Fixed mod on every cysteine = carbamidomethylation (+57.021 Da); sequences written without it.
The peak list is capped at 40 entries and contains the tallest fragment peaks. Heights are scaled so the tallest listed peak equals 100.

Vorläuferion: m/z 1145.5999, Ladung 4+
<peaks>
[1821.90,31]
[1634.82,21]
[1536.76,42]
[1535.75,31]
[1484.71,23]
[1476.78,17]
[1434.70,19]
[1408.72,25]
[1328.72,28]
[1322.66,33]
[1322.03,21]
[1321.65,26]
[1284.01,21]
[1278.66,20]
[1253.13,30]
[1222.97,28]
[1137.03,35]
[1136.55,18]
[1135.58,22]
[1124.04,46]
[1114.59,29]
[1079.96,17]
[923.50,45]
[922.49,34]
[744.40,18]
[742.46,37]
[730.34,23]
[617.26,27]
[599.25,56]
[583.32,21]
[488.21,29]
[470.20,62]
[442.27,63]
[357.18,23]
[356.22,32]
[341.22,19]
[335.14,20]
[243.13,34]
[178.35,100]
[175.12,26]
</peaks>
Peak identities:
175.12 y1
356.22 internal EIL
357.18 internal ENL
442.27 internal NLTL
470.20 b5-H2O
488.21 b5
599.25 b6-H2O
617.26 b6
730.34 b7
744.40 y6
1114.59 y9
1284.01 y33+++
1328.72 y11
1476.78 y25++
Likeliest peptide: [-17.0265]-QFAGTEILAYVSQVHHVVLPEELVDHENLTLEQIENNIVR (60%); or other (40%)
Neutral mass: 4578.370 Da

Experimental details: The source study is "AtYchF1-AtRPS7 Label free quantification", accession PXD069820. The sample was sourced from Arabidopsis thaliana. Recorded for this sample: material: whole seedlings; time: 11 days old. For digestion, trypsin was used. Precursors were fragmented using HCD; instrument: Orbitrap Fusion Lumos.